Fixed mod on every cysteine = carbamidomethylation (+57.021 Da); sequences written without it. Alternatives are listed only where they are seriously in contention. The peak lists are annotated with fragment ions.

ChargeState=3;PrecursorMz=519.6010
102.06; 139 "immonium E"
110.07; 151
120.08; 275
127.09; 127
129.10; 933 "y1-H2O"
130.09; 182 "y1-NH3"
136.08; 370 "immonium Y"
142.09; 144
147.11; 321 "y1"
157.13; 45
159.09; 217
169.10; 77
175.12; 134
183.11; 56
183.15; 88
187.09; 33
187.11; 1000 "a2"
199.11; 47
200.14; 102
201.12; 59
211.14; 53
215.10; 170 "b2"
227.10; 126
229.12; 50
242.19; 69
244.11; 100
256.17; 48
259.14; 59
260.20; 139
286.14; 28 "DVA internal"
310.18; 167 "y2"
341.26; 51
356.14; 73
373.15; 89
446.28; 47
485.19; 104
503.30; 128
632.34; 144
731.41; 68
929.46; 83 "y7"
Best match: DVDVAKELDYVYK
Confidence: fairly confident
Other candidates: none close
Mods: none | Chemical formula: C71H109N15O24 | Precursor error: +2.7 ppm | Cleavages seen: 4 of 12 | Protein match: Uroporphyrinogen decarboxylase (NCU02771, Q7SE23) | Precursor neutral mass: 1555.781 Da

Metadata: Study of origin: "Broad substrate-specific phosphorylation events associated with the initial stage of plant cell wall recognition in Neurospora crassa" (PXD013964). The sample originates from Neurospora crassa. Experimental condition: strain: FGSC 2489; genotype: wild type; medium: Vogel's salts, pre-grown on 2% sucrose; treatment: D-galacturonic acid + L-rhamnose; dose: 1 mM each; time: 2 minute. Proteolysis: trypsin. Measurements were performed with Q Exactive as the instrument.